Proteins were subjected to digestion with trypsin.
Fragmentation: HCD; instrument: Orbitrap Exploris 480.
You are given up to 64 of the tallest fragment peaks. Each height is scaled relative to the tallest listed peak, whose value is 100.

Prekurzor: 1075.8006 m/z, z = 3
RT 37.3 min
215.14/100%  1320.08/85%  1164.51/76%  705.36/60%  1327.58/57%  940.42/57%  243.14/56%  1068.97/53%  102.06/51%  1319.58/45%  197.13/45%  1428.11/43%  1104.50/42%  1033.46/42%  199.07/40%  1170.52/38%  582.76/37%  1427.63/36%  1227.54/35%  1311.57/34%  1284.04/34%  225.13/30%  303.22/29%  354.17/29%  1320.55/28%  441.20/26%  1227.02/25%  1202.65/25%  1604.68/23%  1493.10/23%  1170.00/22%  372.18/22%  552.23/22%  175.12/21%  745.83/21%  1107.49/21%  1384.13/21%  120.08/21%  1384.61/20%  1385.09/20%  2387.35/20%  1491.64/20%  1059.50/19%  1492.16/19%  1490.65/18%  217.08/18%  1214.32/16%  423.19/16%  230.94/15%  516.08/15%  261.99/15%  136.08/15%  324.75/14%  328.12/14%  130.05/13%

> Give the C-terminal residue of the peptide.
It is arginine (R).

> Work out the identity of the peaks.
mz,ion
175.12,y1+ +R
303.22,y2+ +K
705.36,y6+
1107.49,y10+
1164.51,y11+ +G
582.76,y11++
1327.58,y12+ +Y
1490.65,y13+ +Y
745.83,y13++
1604.68,y14+ +N
940.42,y16++ +FQ
1033.46,y17++ +W
1068.97,y18++ +A
1104.50,y19++ +A
1170.00,y20++ +M
1227.02,y21++ +N
1284.04,y22++ +N
1319.58,y23++ +A
1427.63,y25++ +SE
243.14,b2+ +EL
372.18,b3+ +E
225.13,b2-H2O+
354.17,b3-H2O+
441.20,b4-H2O+
102.06,a1+
215.14,a2+
199.07,ES-H2O internal
217.08,ES internal
120.08,imm F
136.08,imm Y
1320.08,y23++ M+1
1491.64,y13+ M+1

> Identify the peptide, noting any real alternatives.
ELESEANNMAAWFQNYYGGTEDGSEEKR
Confidence: 0.99

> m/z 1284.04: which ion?
The identity of the m/z 1284.04 peak is y22++: the last 22 residues (NNMAAWFQNYYGGTEDGSEEKR), charge 2+.

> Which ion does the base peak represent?
The identity of the m/z 215.14 peak is a2+: the first 2 residues (EL), charge 1+, minus CO.

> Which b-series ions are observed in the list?
b2 and b3.

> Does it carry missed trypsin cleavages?
The enzyme failed to cut after K27, giving a count of 1.